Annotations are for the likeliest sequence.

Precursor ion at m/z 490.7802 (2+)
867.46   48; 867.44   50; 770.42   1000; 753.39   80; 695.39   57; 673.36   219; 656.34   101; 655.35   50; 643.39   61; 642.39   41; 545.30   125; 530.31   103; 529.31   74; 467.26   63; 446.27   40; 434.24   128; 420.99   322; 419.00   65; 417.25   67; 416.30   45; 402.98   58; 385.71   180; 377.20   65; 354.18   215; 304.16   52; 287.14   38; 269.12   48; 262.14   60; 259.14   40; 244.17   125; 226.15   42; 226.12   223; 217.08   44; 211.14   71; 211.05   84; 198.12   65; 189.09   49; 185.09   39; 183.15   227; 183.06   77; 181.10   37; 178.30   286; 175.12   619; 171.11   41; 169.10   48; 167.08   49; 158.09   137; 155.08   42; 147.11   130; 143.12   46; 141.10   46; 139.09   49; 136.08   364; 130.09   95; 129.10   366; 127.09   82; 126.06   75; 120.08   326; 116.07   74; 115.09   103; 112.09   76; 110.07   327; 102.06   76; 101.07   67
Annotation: y1 175.12 | y2 304.16 | y3 417.25 | y4 545.30 | y5 673.36 | y6 770.42 | y6^2 385.71 | y7^2 434.24 | b2 211.14 | y1-NH3 158.09 | y2-NH3 287.14 | y5-H2O 655.35 | y5-NH3 656.34 | y6-NH3 753.39 | y6-NH3^2 377.20 | a2 183.15 | internal PQQ 354.18 | internal PQQI 467.26 | imm. Q 101.07 | imm. E 102.06 | imm. R-NH3 112.09
Possible identities:
- LPPQQIER | very strong
PTMs: none; Theoretical neutral mass: 979.5451 Da; Precursor error: +0.8 ppm; Bond coverage: 7 of 7; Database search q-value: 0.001; Protein: F-actin-capping protein subunit beta (O3P69_018090, A0AAW0THQ6); Position in protein: 16-23; Species: Scylla paramamosain

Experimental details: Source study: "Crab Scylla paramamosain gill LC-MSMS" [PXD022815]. The sample is from Scylla paramamosain. Proteins were cut into peptides with trypsin. MS instrument: Orbitrap Fusion Lumos | fragmentation: HCD.